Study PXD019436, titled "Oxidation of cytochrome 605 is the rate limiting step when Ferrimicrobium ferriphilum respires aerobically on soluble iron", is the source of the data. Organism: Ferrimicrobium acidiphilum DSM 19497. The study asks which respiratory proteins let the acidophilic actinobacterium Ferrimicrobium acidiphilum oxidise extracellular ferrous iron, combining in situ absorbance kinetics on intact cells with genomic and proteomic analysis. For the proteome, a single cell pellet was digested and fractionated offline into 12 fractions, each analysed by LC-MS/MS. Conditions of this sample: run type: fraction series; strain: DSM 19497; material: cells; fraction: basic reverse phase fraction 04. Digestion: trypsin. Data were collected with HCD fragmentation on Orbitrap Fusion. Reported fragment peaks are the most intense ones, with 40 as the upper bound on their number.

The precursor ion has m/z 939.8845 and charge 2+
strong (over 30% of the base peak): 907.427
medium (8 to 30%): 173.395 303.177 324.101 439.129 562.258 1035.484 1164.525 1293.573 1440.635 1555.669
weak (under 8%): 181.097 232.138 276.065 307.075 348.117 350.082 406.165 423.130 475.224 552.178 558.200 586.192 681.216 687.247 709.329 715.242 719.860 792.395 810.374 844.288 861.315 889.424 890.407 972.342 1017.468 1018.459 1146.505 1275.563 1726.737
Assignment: YC(+57.02)DFEEQPTFSGDAGR, 99%
Modifications: carbamidomethylation on C2
Elemental formula: C80H111N21O30S
Error: +1.0 ppm
Matched intensity: 86%
Bonds covered: 12 of 15
From protein: DNA recombination protein RmuC (rmuC, A0A0D8FXR2)
Protein's organism: Ferrimicrobium acidiphilum
Order taken from the database: Y1-C2, G12-D13, G15-R16
Assignments:
y2 232.138
int C(+57.02)D 276.065
y3 303.177
b2 324.101
int C(+57.02)DF 423.130
b3 439.129
y5 475.224
int C(+57.02)DFE 552.178
a4 558.200
y6 562.258
b4 586.192
a5 687.247
y7 709.329
b5 715.242
y8 810.374
b6 844.288
y9-18 889.424
y9-17 890.407
y9 907.427
b7 972.342
y10-18 1017.468
y10-17 1018.459
y10 1035.484
y11-18 1146.505
y11 1164.525
y12-18 1275.563
y12 1293.573
y13 1440.635
y14 1555.669